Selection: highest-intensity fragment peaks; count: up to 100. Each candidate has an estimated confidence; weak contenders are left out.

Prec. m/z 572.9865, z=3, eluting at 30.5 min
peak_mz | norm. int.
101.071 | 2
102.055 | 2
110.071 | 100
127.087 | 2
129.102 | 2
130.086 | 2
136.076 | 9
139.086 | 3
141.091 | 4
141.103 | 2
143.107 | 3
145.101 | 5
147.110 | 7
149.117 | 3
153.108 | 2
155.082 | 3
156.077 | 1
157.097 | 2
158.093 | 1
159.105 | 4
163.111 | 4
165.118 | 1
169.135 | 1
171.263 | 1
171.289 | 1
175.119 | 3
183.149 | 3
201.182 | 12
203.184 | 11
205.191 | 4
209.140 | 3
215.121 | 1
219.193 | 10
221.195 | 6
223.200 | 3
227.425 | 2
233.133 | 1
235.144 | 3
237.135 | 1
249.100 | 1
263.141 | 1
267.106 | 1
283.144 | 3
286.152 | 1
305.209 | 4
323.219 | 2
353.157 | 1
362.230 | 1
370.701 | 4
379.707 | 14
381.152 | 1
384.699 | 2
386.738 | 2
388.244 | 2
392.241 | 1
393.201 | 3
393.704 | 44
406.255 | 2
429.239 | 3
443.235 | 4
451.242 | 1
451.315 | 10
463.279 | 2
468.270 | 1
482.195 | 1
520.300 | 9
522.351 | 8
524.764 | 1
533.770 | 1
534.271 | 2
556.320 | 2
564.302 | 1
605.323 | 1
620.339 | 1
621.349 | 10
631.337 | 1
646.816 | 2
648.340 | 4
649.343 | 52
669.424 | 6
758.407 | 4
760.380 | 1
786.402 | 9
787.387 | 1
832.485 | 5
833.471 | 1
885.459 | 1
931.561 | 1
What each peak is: y1 +K[+304.2054] = 451.315, y2 +A = 522.351, y3 +F = 669.424, y4 +Y = 832.485, y5 +V = 931.561, b1 +[+304.2054]-T = 406.255, b2 +G = 463.279, b3 +G = 520.300, b4 +E = 649.343, b5 +H = 786.402, b5++ = 393.704, b6 +V = 885.459, b6++ = 443.235, b7++ +Y = 524.764, b4-H2O = 631.337, b5-H2O++ = 384.699, a4 = 621.349, a5 = 758.407, int(EH) = 267.106, int(GGEH) = 381.152, Imm-E = 102.055, Imm-H = 110.071, Imm-Y = 136.076, intact tag = 305.209
Possible sequences:
1) [+304.2054]-TGGEHVYFAK[+304.2054] [0.99]
Elemental formula: C65[13C]14H121N19[15N]2O21
Calculated mass: 1715.9456 Da
Precursor mass error: -4.6 ppm
Share of listed intensity explained: 62%
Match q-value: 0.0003
Measured neutral mass: 1715.938 Da
Order not fixed by the main ion series: none

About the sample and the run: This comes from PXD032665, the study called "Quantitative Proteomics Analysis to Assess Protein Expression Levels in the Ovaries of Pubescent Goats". Sampled organism(s): Capra hircus. The digest was prepared with trypsin. These spectra were measured on Q Exactive HF.